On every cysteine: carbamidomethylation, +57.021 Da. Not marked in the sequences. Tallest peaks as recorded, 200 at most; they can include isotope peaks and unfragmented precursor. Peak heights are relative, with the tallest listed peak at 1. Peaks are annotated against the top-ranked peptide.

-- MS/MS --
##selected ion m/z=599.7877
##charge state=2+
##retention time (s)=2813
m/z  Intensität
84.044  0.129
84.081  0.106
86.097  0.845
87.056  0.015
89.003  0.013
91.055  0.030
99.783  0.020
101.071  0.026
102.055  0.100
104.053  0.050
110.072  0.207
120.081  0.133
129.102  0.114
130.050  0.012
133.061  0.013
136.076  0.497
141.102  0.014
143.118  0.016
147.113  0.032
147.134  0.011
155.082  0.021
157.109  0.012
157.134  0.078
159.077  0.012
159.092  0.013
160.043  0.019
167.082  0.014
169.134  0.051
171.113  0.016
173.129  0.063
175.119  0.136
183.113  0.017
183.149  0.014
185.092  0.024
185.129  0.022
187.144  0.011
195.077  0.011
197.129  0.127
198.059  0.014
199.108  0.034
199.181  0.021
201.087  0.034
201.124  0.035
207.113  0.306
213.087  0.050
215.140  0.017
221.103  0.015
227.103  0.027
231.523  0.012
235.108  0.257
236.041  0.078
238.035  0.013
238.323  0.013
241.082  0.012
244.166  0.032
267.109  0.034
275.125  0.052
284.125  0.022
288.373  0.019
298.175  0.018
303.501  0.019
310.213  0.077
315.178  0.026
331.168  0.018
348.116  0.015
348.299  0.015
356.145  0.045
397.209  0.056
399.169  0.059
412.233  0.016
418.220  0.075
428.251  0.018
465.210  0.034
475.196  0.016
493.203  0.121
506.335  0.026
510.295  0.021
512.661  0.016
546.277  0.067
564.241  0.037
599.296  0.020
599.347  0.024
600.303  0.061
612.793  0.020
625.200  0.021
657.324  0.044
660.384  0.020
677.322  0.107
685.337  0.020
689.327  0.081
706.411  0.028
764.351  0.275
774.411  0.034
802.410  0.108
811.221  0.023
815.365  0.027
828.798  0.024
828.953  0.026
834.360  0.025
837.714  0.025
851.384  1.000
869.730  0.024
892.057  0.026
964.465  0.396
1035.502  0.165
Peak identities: 851.38: y7, 86.10: Imm-L/I, 136.08: Imm-Y, 964.47: y8, 207.11: a2, 764.35: y6, 235.11: b2, 1035.50: y9, 175.12: y1, 84.04: Imm-Q-NH3, 677.32: y5, 157.13: int. AI-CO, 418.22: y3, 546.28: y4, 173.13: int. IS-CO, 104.05: Imm-M, 201.12: int. IS, 101.07: Imm-Q, 834.36: y7-NH3, 185.13: int. AI, 183.11: int. IS-H2O, 159.09: Imm-W, 157.11: y1-H2O
First choice: YAISSMQGWR (confident)
Calculated monoisotopic mass: 1197.5601 Da; Residues the ladder does not order: G8-W9

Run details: The sample is from Schistosoma mansoni. The study maps the proteins of the esophagus and gut of adult Schistosoma mansoni to find vaccine candidates targeted by protective immunity. Dissected esophageal fragments and male heads were compared by shotgun proteomics with the posterior third of the male body, used as a reference proteome for relative quantification. The sample: material: esophageal fragment; time: adult, 45 days after mouse infection. Protease used: trypsin.